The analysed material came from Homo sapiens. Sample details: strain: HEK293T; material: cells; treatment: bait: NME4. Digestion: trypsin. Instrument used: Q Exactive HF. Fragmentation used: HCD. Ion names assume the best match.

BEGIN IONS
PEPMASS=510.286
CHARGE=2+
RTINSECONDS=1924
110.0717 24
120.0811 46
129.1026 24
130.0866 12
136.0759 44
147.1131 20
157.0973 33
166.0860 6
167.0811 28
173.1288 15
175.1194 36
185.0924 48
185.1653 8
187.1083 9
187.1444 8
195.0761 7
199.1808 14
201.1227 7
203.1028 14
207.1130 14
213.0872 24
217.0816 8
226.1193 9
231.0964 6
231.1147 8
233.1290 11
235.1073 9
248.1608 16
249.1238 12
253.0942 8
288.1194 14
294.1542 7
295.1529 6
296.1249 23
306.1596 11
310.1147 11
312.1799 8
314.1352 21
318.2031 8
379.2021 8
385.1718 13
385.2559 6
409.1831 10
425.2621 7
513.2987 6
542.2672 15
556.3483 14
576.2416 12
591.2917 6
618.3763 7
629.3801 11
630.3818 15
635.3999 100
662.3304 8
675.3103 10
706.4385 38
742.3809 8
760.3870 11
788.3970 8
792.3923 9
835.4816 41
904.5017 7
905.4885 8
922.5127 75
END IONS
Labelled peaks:
imm H: 110.0717
a2: 157.0973
b2-H2O: 167.0811
y1: 175.1194
b2: 185.0924
internal SE: 217.0816
internal SEA: 288.1194
y2-NH3: 295.1529
b3-H2O: 296.1249
y2: 312.1799
b3: 314.1352
y5²⁺: 318.2031
b4: 385.1718
y3: 425.2621
y5-NH3: 618.3763
y5: 635.3999
y6: 706.4385
y7: 835.4816
y8-H2O: 904.5017
y8-NH3: 905.4885
y8: 922.5127
Proposed sequence: PSEAPLLHR - 0.99
Formula: C45H74N14O13
Monoisotopic mass: 1018.5560 Da
Intensity explained: 51%
Bond coverage: 7 of 8
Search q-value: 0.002
Protein match: Large ribosomal subunit protein uL24m (MRPL24, Q96A35)
Precursor neutral mass: 1018.557 Da
Order taken from the database: P5-L6